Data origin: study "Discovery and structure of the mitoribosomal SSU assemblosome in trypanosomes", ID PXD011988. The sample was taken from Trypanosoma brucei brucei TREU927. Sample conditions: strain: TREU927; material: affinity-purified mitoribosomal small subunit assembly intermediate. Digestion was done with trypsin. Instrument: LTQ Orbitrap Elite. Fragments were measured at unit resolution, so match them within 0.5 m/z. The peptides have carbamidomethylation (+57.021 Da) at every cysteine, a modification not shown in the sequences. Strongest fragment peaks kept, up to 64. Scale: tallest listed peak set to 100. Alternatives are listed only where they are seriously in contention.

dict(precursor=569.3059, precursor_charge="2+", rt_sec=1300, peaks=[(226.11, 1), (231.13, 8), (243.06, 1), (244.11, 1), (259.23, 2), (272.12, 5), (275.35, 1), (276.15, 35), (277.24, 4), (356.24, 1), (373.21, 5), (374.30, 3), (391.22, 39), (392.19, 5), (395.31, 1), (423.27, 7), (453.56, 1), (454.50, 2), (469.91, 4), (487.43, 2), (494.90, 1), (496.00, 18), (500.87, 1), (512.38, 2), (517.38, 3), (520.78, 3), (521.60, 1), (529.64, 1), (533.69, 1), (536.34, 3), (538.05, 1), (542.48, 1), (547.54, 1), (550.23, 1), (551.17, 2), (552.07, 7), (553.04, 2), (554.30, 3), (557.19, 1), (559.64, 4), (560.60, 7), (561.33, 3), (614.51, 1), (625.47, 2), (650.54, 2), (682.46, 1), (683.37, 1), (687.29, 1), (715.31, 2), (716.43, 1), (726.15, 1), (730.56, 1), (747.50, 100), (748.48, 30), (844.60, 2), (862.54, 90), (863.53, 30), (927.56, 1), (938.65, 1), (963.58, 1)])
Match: FKDPNLFTR [0.99]
Elemental formula: C53H80N14O14
Monoisotopic mass: 1136.5978 Da
Precursor mass error: -0.5 ppm
Intensity explained: 79%
Bonds covered: 6 of 8
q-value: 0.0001
Protein: Uncharacterized protein (Tb11.02.1110, Q386E8)
Residues: 162-170
Protein's organism: Trypanosoma brucei
Residues whose order the peaks leave open: F7-R9
Marked peaks:
y3 423.27
y4 536.34
y5 650.54
y6 747.50
y7 862.54
y8++ 496.00
b3 391.22
b6 715.31
b3-H2O 373.21
y2 or b2 276.15
b3 13C 392.19
b6 13C 716.43
y6 13C 748.48
y7 13C 863.53